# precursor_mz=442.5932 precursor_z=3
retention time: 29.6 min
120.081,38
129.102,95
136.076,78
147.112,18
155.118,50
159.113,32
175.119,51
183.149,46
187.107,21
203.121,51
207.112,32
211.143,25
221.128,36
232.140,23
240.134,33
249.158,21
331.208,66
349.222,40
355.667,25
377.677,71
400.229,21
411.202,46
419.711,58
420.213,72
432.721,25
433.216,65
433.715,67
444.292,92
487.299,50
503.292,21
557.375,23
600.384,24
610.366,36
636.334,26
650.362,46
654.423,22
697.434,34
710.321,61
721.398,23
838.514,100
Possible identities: {"VMEKPSPLLVGR": "99%"}
PTMs: none
Calculated mass: 1324.7537 Da
Explained intensity: 24%
Backbone bonds with an ion: 7 of 11
Measured neutral mass: 1324.758 Da
Annotation:
175.12 y1
232.14 y2
331.21 y3
444.29 y4
557.38 y5
654.42 y6
838.51 y8
203.12 a2

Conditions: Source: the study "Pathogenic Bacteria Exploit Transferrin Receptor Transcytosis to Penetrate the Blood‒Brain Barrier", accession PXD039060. Species sampled: Homo sapiens. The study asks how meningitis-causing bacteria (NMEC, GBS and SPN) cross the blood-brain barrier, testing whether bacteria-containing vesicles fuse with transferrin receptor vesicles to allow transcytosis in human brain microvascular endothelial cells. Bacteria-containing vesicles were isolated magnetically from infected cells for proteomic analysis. Sample details: strain: HBMEC (human brain microvascular endothelial cells). The proteins underwent trypsin digestion. Spectra were recorded on Q Exactive HF using HCD fragmentation.